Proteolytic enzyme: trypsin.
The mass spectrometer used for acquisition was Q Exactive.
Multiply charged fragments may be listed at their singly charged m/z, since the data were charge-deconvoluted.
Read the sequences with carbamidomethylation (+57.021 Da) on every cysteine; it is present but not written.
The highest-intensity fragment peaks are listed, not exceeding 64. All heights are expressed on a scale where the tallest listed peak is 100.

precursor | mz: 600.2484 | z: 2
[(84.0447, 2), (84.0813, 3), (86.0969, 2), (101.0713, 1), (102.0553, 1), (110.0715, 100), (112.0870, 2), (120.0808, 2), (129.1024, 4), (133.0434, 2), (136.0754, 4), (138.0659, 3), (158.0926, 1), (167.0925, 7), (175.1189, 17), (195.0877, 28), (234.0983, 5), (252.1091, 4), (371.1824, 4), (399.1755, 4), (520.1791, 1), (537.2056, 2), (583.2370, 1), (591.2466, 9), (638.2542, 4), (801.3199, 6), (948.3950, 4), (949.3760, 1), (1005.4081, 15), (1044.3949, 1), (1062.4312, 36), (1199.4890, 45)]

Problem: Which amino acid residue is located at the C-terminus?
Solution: R = arginine.

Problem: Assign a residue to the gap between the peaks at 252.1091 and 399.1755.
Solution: For a gap of 147.0664, the match is phenylalanine (F), with residue mass 147.0684.

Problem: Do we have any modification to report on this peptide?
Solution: Nope.

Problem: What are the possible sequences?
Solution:
* HGGFYTCSDR: almost certain, 99%

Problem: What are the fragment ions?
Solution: 110.0715: immonium H | 1199.4890: prec | 1062.4312: y9 | 195.0877: b2 | 175.1189: y1 | 1005.4081: y8 | 591.2466: prec-H2O++ | 167.0925: a2 | 801.3199: y6 | 234.0983: b3-H2O | 638.2542: y5 | 371.1824: a4 | 252.1091: b3 | 399.1755: b4 | 948.3950: y7 | 136.0754: immonium Y | 120.0808: immonium F | 112.0870: immonium R-NH3 | 537.2056: y4 | 133.0434: immonium C(cam) | 158.0926: y1-NH3 | 520.1791: y4-NH3

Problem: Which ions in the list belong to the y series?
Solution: y1, y4, y5, y6, y7, y8 and y9.

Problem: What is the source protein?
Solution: Plasma alpha-L-fucosidase (FUCA2, Q9BTY2), residues 271 to 280.